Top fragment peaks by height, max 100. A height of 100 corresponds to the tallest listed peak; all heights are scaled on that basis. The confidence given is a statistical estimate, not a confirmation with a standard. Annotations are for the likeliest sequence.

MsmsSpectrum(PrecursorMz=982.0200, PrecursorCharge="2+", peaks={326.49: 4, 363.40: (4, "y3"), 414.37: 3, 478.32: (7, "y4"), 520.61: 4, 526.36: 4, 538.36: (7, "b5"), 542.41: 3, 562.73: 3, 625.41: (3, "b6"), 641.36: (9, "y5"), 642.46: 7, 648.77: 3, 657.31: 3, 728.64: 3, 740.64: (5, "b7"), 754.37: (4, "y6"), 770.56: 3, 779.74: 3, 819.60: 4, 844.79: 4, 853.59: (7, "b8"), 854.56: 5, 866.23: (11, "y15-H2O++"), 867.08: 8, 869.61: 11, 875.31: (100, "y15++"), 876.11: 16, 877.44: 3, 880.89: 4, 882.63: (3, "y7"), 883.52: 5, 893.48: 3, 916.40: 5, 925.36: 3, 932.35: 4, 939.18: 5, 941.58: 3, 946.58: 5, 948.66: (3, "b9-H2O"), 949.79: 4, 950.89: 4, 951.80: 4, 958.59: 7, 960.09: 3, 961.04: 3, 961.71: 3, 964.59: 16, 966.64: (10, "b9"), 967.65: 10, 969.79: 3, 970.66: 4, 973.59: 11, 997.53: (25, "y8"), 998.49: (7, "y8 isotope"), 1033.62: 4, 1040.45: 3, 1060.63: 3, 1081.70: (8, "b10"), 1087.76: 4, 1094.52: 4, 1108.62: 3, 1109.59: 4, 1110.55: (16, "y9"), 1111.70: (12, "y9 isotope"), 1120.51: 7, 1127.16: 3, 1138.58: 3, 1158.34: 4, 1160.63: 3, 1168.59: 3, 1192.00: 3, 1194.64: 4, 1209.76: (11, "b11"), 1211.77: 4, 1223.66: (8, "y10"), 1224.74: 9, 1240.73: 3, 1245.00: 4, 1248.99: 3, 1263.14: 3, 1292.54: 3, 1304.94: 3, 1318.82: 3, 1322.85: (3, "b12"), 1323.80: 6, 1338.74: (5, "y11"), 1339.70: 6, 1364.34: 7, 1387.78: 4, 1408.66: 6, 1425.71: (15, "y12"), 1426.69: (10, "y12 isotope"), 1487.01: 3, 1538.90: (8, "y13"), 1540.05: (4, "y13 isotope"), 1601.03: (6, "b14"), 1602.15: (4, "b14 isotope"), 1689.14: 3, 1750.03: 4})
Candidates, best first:
- ITPLLSDILDQIYDSEK: near certain
Elemental formula: C88H143N19O31

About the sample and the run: Species in the dataset: Bathymodiolus thermophilus and Bathymodiolus azoricus. Conditions of this sample: material: gill tissue. Proteolytic enzyme: trypsin. Expect fragment mass errors of up to 0.5 m/z.